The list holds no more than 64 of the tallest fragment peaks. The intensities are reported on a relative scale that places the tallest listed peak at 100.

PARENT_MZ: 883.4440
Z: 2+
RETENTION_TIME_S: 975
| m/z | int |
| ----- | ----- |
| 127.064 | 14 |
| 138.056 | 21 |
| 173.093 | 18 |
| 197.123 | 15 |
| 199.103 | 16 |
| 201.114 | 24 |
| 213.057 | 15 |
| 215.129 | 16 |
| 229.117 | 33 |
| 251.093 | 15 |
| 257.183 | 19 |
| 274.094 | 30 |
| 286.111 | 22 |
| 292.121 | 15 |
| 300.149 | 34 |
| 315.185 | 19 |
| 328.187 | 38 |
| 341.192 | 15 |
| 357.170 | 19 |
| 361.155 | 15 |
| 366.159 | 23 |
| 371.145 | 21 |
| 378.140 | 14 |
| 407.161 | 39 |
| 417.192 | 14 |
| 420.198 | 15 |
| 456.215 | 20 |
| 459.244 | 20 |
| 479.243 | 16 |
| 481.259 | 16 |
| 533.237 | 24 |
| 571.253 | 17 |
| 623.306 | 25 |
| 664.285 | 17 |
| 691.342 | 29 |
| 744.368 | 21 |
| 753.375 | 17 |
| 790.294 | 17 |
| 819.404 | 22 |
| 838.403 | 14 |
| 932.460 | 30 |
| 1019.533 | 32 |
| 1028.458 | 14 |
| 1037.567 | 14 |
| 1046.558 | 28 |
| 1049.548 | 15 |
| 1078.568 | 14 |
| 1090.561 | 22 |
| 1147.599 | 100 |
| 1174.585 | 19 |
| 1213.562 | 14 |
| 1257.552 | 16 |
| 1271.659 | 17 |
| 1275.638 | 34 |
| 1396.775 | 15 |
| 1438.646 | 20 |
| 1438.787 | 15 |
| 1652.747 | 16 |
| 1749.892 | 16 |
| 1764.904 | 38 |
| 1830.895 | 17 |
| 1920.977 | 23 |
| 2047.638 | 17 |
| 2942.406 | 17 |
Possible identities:
#1 DLVYQGASLQAQTDRT [0.99]
Theoretical neutral mass: 1764.8642 Da
Error: +5.2 ppm
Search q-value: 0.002
Neutral mass: 1764.873 Da
Order not shown by the fragments: D1-L2, A11-T16
Ion assignments:
229.117: b2
328.187: b3
691.342: y6
819.404: y7
932.460: y8
1019.533: y9
1090.561: y10
1147.599: y11
1275.638: y12
1438.646: y13

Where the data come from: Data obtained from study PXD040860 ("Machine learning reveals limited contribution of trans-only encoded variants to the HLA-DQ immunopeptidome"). Organism of origin: Homo sapiens. Conditions of this sample: run type: fraction series; strain: IHW09013; material: HLA-homozygous B lymphoblastoid cells; medium: RPMI with 15% fetal bovine serum and sodium pyruvate; extract: HLA-DQ-bound peptides (SPVL3 antibody affinity eluate); fraction: RP-HPLC fraction 19. Protease treatment was omitted before the peptides were measured. Spectrometer: TripleTOF 5600.